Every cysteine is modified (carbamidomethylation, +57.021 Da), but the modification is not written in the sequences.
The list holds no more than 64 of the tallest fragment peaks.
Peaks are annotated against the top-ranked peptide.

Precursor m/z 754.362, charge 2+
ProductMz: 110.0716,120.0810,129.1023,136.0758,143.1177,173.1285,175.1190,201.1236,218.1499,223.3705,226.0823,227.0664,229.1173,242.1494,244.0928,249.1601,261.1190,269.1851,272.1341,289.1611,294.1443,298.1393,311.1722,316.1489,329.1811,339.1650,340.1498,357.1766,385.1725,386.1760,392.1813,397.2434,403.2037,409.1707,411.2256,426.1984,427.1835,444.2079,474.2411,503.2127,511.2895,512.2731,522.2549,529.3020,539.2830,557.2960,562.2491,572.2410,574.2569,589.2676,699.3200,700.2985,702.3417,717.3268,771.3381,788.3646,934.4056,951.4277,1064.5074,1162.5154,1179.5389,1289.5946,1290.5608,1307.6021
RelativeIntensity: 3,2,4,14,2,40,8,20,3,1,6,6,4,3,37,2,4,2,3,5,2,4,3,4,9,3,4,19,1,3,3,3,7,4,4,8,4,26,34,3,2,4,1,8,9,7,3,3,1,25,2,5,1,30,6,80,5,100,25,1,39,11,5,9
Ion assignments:
* 136.0758 = immonium Y
* 173.1285 = a2
* 175.1190 = y1
* 201.1236 = b2
* 229.1173 = internal-DL
* 242.1494 = internal-LQ
* 244.0928 = internal-QD
* 272.1341 = y2-NH3
* 289.1611 = y2
* 311.1722 = b3-H2O
* 329.1811 = b3
* 357.1766 = internal-LQD
* 386.1760 = y3-NH3
* 392.1813 = internal-DLY
* 403.2037 = y3
* 426.1984 = b4-H2O
* 427.1835 = b4-NH3
* 444.2079 = b4
* 474.2411 = y4
* 539.2830 = b5-H2O
* 557.2960 = b5
* 572.2410 = y5-NH3
* 589.2676 = y5
* 699.3200 = y6-H2O
* 700.2985 = y6-NH3
* 702.3417 = b6-H2O
* 717.3268 = y6
* 771.3381 = y7-NH3
* 788.3646 = y7
* 934.4056 = y8-NH3
* 951.4277 = y8
* 1064.5074 = y9
* 1162.5154 = y10-NH3
* 1179.5389 = y10
* 1289.5946 = y11-H2O
* 1290.5608 = y11-NH3
* 1307.6021 = y11
Leading candidate: SLQDLYAQDANNR
Reliability: confident, 99%
PTMs: none
Matched intensity: 88%
Cleavages seen: 11 of 12
Protein match: Tyrosinase copper-binding domain-containing protein (BJF96_g8120, A0A2J8BUT4)
Observed mass: 1506.709 Da
Stretches of unproven order: S1-L2

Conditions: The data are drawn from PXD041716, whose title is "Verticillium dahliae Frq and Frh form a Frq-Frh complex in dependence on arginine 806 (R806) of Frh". Sample from Verticillium dahliae JR2. Digestion was done with trypsin. What were the spectra measured on? Q Exactive HF. Multiply charged fragments may be listed at their singly charged m/z, since the data were charge-deconvoluted.